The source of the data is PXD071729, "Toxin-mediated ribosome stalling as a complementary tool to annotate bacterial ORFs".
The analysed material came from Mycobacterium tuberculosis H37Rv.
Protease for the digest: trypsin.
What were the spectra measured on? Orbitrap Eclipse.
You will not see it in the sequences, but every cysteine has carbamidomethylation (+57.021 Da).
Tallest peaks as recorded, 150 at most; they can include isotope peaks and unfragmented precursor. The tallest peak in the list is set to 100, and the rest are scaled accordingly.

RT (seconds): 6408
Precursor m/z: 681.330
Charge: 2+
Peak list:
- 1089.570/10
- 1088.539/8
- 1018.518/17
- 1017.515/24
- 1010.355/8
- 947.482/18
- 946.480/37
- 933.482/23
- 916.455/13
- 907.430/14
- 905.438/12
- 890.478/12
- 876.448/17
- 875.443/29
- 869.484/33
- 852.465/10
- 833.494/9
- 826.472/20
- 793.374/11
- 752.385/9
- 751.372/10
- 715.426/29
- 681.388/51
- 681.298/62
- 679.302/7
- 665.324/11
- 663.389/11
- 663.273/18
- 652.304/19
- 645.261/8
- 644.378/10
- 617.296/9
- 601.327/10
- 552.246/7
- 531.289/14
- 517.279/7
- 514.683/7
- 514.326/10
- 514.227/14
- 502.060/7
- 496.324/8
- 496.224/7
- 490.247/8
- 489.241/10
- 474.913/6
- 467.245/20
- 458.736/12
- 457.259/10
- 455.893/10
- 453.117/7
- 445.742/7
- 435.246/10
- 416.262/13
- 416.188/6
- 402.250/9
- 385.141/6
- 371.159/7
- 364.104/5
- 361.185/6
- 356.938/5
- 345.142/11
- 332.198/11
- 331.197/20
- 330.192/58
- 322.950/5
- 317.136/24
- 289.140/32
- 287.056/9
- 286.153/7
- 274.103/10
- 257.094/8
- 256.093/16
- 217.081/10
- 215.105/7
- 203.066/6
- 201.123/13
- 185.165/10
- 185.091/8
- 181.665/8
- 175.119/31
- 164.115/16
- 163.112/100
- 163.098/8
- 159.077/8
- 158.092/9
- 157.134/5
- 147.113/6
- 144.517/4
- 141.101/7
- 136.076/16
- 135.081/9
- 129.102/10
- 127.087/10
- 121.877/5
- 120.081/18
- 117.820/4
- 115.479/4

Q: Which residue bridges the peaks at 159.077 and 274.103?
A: A gap of 115.026 fits aspartate (D), residue mass 115.027.

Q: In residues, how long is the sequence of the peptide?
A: Length: 13 residues.

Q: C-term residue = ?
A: Arginine, symbol R.

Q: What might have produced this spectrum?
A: ASDAAACALDLQR
ID confidence: confident, 99%

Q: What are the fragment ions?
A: 175.119 y1, 416.262 y3, 531.289 y4, 644.378 y5, 875.443 y7, 946.480 y8, 1017.515 y9, 159.077 b2, 274.103 b3, 345.142 b4, 158.092 y1-NH3, 286.153 y2-NH3, 256.093 b3-H2O, 876.448 y7 iso1, 947.482 y8 iso1, 1018.518 y9 iso1

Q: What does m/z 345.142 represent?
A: Ion: b4. m/z: 345.142. Corresponds to the first 4 residues (ASDA), charge 1+.

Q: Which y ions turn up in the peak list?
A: y1, y3, y4, y5, y7, y8 and y9.

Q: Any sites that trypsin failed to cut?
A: Missed sites: 0.